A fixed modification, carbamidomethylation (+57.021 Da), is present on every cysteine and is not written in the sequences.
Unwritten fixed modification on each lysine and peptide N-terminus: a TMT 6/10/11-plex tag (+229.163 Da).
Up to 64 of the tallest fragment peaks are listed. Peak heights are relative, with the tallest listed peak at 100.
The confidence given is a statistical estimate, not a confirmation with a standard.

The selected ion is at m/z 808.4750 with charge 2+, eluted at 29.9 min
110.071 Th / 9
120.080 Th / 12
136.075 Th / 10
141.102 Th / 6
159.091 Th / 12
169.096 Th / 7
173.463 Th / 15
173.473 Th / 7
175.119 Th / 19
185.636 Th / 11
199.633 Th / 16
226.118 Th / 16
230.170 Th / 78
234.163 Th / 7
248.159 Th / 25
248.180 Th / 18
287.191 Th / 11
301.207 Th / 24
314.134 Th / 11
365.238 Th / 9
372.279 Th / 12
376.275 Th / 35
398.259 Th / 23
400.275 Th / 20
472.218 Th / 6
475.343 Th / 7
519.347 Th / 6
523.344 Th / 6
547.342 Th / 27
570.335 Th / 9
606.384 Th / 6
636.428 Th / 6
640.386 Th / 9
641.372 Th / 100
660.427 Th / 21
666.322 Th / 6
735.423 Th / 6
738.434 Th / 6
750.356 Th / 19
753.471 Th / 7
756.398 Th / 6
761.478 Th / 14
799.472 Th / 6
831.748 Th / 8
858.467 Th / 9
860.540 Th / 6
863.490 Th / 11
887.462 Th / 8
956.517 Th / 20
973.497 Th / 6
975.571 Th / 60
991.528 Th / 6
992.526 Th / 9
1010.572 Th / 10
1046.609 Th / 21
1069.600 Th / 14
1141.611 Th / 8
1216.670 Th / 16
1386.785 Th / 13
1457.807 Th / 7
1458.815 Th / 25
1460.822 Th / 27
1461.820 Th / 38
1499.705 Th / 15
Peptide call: GLFITVDAPQLGR, 90%
PTMs: only the fixed ones
Theoretical neutral mass: 1614.9296 Da
Share of listed intensity explained: 47%
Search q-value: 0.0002
Protein match: L-lactate dehydrogenase (cytochrome) (CTHT_0032370, G0S561)
Order not fixed by the main ion series: P9-G12
Fragment ions:
110.071 Th / 9 <unassigned>
120.080 Th / 12 <imm F>
136.075 Th / 10 <unassigned>
141.102 Th / 6 <unassigned>
159.091 Th / 12 <unassigned>
169.096 Th / 7 <unassigned>
173.463 Th / 15 <unassigned>
173.473 Th / 7 <unassigned>
175.119 Th / 19 <y1>
185.636 Th / 11 <unassigned>
199.633 Th / 16 <unassigned>
226.118 Th / 16 <unassigned>
230.170 Th / 78 <cleaved tag>
234.163 Th / 7 <unassigned>
248.159 Th / 25 <unassigned>
248.180 Th / 18 <unassigned>
287.191 Th / 11 <b1>
301.207 Th / 24 <unassigned>
314.134 Th / 11 <unassigned>
365.238 Th / 9 <unassigned>
372.279 Th / 12 <a2>
376.275 Th / 35 <unassigned>
398.259 Th / 23 <unassigned>
400.275 Th / 20 <b2>
472.218 Th / 6 <unassigned>
475.343 Th / 7 <unassigned>
519.347 Th / 6 <a3>
523.344 Th / 6 <unassigned>
547.342 Th / 27 <b3>
570.335 Th / 9 <y5>
606.384 Th / 6 <unassigned>
636.428 Th / 6 <unassigned>
640.386 Th / 9 <unassigned>
641.372 Th / 100 <y6>
660.427 Th / 21 <b4>
666.322 Th / 6 <unassigned>
735.423 Th / 6 <unassigned>
738.434 Th / 6 <unassigned>
750.356 Th / 19 <unassigned>
753.471 Th / 7 <unassigned>
756.398 Th / 6 <y7>
761.478 Th / 14 <b5>
799.472 Th / 6 <precursor-H2O^2>
831.748 Th / 8 <unassigned>
858.467 Th / 9 <unassigned>
860.540 Th / 6 <b6>
863.490 Th / 11 <unassigned>
887.462 Th / 8 <unassigned>
956.517 Th / 20 <y9>
973.497 Th / 6 <unassigned>
975.571 Th / 60 <b7>
991.528 Th / 6 <unassigned>
992.526 Th / 9 <unassigned>
1010.572 Th / 10 <unassigned>
1046.609 Th / 21 <b8>
1069.600 Th / 14 <y10>
1141.611 Th / 8 <unassigned>
1216.670 Th / 16 <y11>
1386.785 Th / 13 <unassigned>
1457.807 Th / 7 <unassigned>
1458.815 Th / 25 <unassigned>
1460.822 Th / 27 <unassigned>
1461.820 Th / 38 <unassigned>
1499.705 Th / 15 <unassigned>

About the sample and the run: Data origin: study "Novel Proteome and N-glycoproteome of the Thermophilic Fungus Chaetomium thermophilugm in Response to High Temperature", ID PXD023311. The biological material was derived from Thermochaetoides thermophila. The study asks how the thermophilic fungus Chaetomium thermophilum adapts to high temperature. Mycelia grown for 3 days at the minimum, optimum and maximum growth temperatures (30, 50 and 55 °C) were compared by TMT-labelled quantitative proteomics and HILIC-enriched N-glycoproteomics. The sample: strain: CGMCC 3.17990; material: mycelium; medium: CCM medium; time: 3 days growth; temperature: 30, 50 and 55 °C mixed in one TMT set; fraction: 3. Proteins were cut into peptides with trypsin. Spectra were recorded on Q Exactive Plus using HCD fragmentation.